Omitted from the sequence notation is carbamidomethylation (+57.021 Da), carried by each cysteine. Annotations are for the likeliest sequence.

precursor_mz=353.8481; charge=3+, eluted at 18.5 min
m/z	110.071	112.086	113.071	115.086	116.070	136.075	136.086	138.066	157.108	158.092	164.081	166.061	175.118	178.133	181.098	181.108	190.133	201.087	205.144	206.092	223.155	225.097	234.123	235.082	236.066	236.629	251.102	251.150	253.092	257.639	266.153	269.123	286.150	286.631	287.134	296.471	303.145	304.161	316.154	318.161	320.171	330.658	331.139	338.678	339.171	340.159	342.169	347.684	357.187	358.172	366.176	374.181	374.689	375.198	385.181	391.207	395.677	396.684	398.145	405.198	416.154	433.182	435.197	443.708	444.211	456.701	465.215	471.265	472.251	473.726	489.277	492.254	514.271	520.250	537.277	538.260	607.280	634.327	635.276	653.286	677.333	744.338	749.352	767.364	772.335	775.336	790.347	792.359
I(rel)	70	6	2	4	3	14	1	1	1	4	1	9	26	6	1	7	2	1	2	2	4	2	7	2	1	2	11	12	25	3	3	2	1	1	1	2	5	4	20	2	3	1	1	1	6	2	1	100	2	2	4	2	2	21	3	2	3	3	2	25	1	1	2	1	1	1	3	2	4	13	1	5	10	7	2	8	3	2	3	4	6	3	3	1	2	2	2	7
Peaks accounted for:
- 110.071: immonium H
- 112.086: immonium R-NH3
- 136.075: immonium Y
- 157.108: y1-H2O
- 158.092: y1-NH3
- 175.118: y1
- 201.087: int(AE)
- 223.155: a2
- 225.097: int(HD-CO)
- 251.150: b2
- 253.092: int(HD)
- 257.639: y4-NH3^2
- 266.153: y4^2
- 286.150: y2-H2O
- 287.134: y2-NH3
- 304.161: y2
- 316.154: y7^3
- 320.171: int(YR)
- 338.678: y5-H2O^2
- 339.171: y5-NH3^2
- 347.684: y5^2
- 357.187: y3-H2O
- 358.172: y3-NH3
- 366.176: b3
- 375.198: y3
- 391.207: int(YRA)
- 396.684: y6-NH3^2
- 405.198: y6^2
- 416.154: int(HDY)
- 435.197: int(DYR)
- 465.215: y7-NH3^2
- 473.726: y7^2
- 514.271: y4-NH3
- 520.250: int(YRAE)
- 677.333: y5-NH3
- 792.359: y6-NH3
Sequence: LHDYRAER
Probability: 99%
Runners-up: none
Elemental formula: C45H70N16O14 | Calculated monoisotopic mass: 1058.5257 Da | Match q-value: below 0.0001 | Taxon: Flavobacterium johnsoniae | Order not fixed by the main ion series: none

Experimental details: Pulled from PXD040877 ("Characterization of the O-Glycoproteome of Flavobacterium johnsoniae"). The biological source of the sample is Flavobacterium johnsoniae UW101. Recorded for this sample: strain: UW101; extract: SDS-PAGE gel bands, trypsin digest. Proteolytic enzyme: trypsin. Mass spectrometer used: Orbitrap Fusion Lumos.